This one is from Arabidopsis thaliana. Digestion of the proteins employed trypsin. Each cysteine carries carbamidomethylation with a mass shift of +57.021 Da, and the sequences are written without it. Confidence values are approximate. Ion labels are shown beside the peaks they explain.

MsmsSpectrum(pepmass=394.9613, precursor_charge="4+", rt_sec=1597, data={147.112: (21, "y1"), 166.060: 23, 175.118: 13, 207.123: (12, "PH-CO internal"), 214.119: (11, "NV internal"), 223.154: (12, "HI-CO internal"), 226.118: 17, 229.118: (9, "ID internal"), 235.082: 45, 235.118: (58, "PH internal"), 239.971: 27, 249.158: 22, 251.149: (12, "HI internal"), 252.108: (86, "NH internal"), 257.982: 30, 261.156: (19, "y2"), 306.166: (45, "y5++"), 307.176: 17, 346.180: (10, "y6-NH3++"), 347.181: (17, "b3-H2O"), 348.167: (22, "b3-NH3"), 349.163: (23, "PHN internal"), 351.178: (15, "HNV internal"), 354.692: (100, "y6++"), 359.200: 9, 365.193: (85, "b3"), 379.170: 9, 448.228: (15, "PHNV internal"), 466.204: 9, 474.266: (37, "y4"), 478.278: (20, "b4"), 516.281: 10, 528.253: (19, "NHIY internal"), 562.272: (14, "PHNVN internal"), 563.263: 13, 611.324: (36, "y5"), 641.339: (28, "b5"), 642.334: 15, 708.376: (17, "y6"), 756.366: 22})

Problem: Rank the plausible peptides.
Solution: INHIYIDPHNVNK [99%]

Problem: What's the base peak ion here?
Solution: That peak, m/z 354.692, is y6++: the last 6 residues (PHNVNK), charge 2+.

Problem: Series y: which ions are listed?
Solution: y1, y2, y4, y5 and y6.

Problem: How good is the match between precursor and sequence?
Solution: Against the calculated m/z of 394.9612, the error is +0.2 ppm.